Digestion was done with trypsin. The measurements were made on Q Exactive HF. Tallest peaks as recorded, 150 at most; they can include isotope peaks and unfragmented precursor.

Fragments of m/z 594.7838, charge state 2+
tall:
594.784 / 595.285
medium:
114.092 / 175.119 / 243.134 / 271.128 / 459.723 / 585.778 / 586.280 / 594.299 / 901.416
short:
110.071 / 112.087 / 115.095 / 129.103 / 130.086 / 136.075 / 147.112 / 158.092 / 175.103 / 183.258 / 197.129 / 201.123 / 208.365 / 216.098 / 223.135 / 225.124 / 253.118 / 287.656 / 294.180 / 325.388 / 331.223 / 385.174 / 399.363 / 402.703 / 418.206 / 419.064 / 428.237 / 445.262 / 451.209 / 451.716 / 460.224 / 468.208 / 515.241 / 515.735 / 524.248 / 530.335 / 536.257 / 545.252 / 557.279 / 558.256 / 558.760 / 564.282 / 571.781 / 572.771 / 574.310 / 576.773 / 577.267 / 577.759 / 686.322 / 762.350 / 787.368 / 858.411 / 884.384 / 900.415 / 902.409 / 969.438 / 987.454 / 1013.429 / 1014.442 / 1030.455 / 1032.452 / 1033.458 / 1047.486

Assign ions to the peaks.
[(175.12, "y1 +R"), (331.22, "y2 +R"), (445.26, "y3 +N"), (574.31, "y4 +E"), (287.66, "y4(2+)"), (402.70, "y6(2+) +TE"), (459.72, "y7(2+) +N"), (1047.49, "y8 +E"), (524.25, "y8(2+)"), (271.13, "b2 +[Acetyl]-VE"), (385.17, "b3 +N"), (1014.44, "b8"), (158.09, "y1-17"), (428.24, "y3-17"), (557.28, "y4-17"), (686.32, "y5-17"), (787.37, "y6-17"), (900.42, "y7-18"), (901.42, "y7-17"), (451.21, "y7-17(2+)"), (1030.46, "y8-17"), (515.24, "y8-18(2+)"), (515.74, "y8-17(2+)"), (253.12, "b2-18"), (468.21, "b4-18"), (114.09, "a1"), (243.13, "a2"), (585.78, "precursor-18(2+)"), (594.78, "precursor(2+)"), (216.10, "int(NT)"), (112.09, "immonium R-17"), (115.10, "a1 iso1"), (460.22, "y7(2+) iso1"), (586.28, "precursor-18(2+) iso1"), (595.29, "precursor(2+) iso1")]

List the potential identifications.
  [Acetyl]-VENTEENRR, fairly confident, 90%

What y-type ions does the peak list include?
y1, y2, y3, y4, y6, y7 and y8.

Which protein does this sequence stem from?
Fructose-bisphosphate aldolase C (ALDOC, P09972), residues 49 to 57; number of other genes with the same peptide: 1.

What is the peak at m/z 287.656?
The peak at m/z 287.656 is y4(2+): the last 4 residues (ENRR), charge 2+.